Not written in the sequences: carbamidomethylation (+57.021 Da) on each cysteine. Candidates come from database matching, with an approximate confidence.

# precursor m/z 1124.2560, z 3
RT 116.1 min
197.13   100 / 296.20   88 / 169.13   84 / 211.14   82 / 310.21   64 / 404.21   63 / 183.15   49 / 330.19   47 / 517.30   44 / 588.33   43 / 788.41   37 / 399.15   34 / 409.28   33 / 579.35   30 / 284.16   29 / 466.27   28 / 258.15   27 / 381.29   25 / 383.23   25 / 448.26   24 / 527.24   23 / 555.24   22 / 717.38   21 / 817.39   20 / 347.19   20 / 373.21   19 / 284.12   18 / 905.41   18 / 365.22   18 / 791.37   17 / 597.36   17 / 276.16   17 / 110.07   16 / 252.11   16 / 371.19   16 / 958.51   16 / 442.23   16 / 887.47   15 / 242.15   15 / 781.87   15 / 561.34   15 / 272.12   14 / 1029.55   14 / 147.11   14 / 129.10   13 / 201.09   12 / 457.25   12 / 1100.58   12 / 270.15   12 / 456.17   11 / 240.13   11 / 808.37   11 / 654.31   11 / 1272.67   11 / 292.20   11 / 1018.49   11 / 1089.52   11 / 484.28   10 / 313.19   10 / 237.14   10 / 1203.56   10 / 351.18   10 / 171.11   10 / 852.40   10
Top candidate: IPVVSTLAPDADGVVHNINADTAAAAVAEALGAEK [99%]
Modifications: none | Formula: C146H240N40O51 | Theoretical neutral mass: 3369.7416 Da | Precursor mass error: +1.4 ppm | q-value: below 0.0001 | Protein match: Acetylglutamate kinase (argB, P9WQ01) | Protein positions: 174-208 | Species: Mycobacterium tuberculosis | Measured neutral mass: 3369.746 Da | Stretches of unproven order: I1-P2, S5-T6, L7-D21, T22-A23
Peak identities:
110.07,Imm-H
129.10,y1-H2O
147.11,y1
169.13,PV-CO internal
171.11,AV internal
183.15,a2
197.13,PV internal
201.09,AE internal
211.14,b2
237.14,VH internal
242.15,AAV internal
252.11,HN internal
258.15,y2-H2O
272.12,DGV internal
276.16,y2
284.12,APD internal
292.20,b3-H2O
296.20,PVV internal
310.21,b3
313.19,AAAV internal
347.19,y3
351.18,VHN internal
371.19,DGVV internal
373.21,STLA internal
381.29,a4
383.23,PVVS internal
399.15,PDAD internal
404.21,y4
409.28,b4
456.17,PDADG internal
484.28,PVVST internal
517.30,y5
555.24,PDADGV internal
579.35,b6-H2O
588.33,y6
597.36,b6
717.38,y7
788.41,y8
887.47,y9
958.51,y10
1029.55,y11
1100.58,y12
1272.67,y14

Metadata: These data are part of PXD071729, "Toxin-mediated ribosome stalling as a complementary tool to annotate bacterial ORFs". The material is from Mycobacterium tuberculosis H37Rv. Digestion was done with trypsin. Acquired on Orbitrap Eclipse.